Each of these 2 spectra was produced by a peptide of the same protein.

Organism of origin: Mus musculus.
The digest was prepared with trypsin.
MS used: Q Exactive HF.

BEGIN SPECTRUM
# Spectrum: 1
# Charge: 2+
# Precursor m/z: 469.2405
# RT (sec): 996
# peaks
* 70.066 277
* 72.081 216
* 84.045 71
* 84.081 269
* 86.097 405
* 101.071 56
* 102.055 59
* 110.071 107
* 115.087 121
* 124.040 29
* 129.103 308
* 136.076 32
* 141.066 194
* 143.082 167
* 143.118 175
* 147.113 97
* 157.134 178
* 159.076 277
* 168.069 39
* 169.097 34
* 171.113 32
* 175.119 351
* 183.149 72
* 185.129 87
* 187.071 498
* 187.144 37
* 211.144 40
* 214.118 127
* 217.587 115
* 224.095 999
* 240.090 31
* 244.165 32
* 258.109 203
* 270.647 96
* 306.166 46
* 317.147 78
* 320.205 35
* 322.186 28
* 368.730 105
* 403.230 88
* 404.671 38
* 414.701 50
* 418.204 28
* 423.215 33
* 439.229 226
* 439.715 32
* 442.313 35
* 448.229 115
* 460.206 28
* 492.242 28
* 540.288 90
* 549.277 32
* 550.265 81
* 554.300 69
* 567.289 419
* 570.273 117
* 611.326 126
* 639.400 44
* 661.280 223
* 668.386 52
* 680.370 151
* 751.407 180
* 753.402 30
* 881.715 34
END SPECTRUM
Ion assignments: 175.12: y1+ | 439.23: y3+ | 567.29: y4+ | 680.37: y5+ | 751.41: y6+ | 187.07: b2+ | 258.11: b3+ | 549.28: y4-H2O+ | 550.27: y4-NH3+ | 159.08: a2+ | 84.05: Imm-E-H2O | 86.10: Imm-L/I | 101.07: Imm-Q | 102.06: Imm-E | 136.08: Imm-Y
Plausible peptides: {"GEALQYTR": "98%"}

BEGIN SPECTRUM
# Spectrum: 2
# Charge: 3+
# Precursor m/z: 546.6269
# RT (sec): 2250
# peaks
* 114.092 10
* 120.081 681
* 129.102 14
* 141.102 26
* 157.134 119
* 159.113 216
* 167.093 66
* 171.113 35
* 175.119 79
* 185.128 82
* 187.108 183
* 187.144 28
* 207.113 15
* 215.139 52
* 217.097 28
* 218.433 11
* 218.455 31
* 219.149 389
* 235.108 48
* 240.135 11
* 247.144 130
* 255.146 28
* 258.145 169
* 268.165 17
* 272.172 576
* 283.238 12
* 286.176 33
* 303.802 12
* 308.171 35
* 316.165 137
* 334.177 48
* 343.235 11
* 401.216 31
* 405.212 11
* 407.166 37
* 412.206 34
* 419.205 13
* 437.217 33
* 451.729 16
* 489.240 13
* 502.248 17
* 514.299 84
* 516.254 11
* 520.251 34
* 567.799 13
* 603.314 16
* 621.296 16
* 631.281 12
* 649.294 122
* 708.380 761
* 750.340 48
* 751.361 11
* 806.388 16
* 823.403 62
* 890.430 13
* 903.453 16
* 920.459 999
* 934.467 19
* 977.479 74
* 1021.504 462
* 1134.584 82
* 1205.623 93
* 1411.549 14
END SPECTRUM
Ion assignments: 175.12: y1+ | 272.17: y2+ | 401.22: y3+ | 514.30: y4+ | 708.38: y5+ | 823.40: y6+ | 412.21: y6++ | 920.46: y7+ | 1021.50: y8+ | 1134.58: y9+ | 567.80: y9++ | 1205.62: y10+ | 603.31: y10++ | 247.14: b2+ | 334.18: b3+ | 255.15: y2-NH3+ | 806.39: y6-NH3+ | 451.73: y7-H2O++ | 502.25: y8-H2O++ | 316.17: b3-H2O+ | 219.15: a2+ | 157.13: AI-CO internal | 159.11: SV-CO internal | 171.11: VA internal | 185.13: AI internal | 187.11: SV internal | 187.14: IT-CO internal | 207.11: FS-CO internal | 215.14: IT internal | 217.10: FS-H2O internal | 235.11: FS internal | 240.14: SVA-H2O internal | 258.15: SVA internal | 268.17: AIT-H2O internal | 286.18: AIT internal | 308.17: H(cam)L internal | 405.21: FSVA internal | 407.17: PDH(cam) internal | 419.21: H(cam)LE-H2O internal | 437.22: H(cam)LE internal | 520.25: PDH(cam)L internal | 649.29: PDH(cam)LE internal | 120.08: Imm-F
Plausible peptides: {"VFSVAITPDH(cam)LEPR": "90%"}

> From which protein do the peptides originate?
Collagen alpha-1(VI) chain (Col6a1, Q04857).

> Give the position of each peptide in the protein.
VFSVAITPDHLEPR (185-198), GEALQYTR (703-710).

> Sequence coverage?
The protein has 1025 residues and they cover 22 of them (2%).